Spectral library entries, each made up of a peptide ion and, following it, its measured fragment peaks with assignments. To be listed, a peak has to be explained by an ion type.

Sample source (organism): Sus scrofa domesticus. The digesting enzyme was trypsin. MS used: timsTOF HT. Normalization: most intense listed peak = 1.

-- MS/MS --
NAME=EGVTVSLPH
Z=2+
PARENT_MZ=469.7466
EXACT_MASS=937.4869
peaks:
(366.213 0.09) (y3)
(453.244 0.49) (y4)
(552.311 0.34) (y5)
(635.345 0.10) (y6-H2O)
(653.363 1.00) (y6)
(752.434 0.08) (y7)
(809.439 0.04) (y8)
Conf.: 0.99

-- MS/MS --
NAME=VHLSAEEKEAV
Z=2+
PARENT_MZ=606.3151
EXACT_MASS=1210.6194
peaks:
(237.135 0.04) (b2)
(350.212 0.03) (b3)
(437.246 0.04) (b4)
(512.258 0.03) (b9²⁺)
(766.371 0.04) (b7)
(775.391 0.02) (y7)
(862.423 0.05) (y8)
(894.474 0.01) (b8)
(975.507 0.12) (y9)
(1094.554 0.22) (b10)
(1112.548 0.12) (y10)
(1211.630 1.00) (prec)
Conf.: 0.99

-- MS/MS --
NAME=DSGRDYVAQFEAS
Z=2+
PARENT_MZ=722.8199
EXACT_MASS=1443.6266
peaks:
(432.701 0.16) (b8²⁺)
(453.195 0.19) (y4)
(561.753 0.10) (b10-NH3²⁺)
(570.252 0.14) (b10²⁺)
(581.249 0.03) (y5)
(634.284 0.08) (y6-H2O)
(634.778 0.59) (b11²⁺)
(652.303 0.03) (y6)
(670.301 0.30) (b12²⁺)
(793.346 0.60) (b7)
(836.385 0.09) (a8)
(864.380 0.25) (b8)
(992.443 1.00) (b9)
(1139.512 0.31) (b10)
(1251.514 0.23) (b11-NH3)
(1268.551 0.17) (b11)
(1321.559 0.05) (b12-H2O)
(1444.638 0.73) (prec)
Conf.: 0.99

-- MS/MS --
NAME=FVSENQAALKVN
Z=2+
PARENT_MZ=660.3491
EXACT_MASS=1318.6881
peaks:
(360.221 0.29) (y3)
(445.205 0.06) (b4-H2O)
(459.183 0.06) (SENQ internal)
(473.305 0.09) (y4)
(544.345 0.13) (y5)
(615.384 0.39) (y6)
(651.336 0.21) (prec-H2O²⁺)
(705.315 0.07) (b6)
(830.368 0.12) (b8-NH3)
(847.402 0.17) (b8)
(857.481 0.19) (y8)
(960.485 0.08) (b9)
(986.529 0.10) (y9)
(1056.533 0.14) (y10-NH3)
(1073.562 1.00) (y10)
(1170.614 0.15) (b11-NH3)
(1187.636 0.33) (b11)
Conf.: 0.99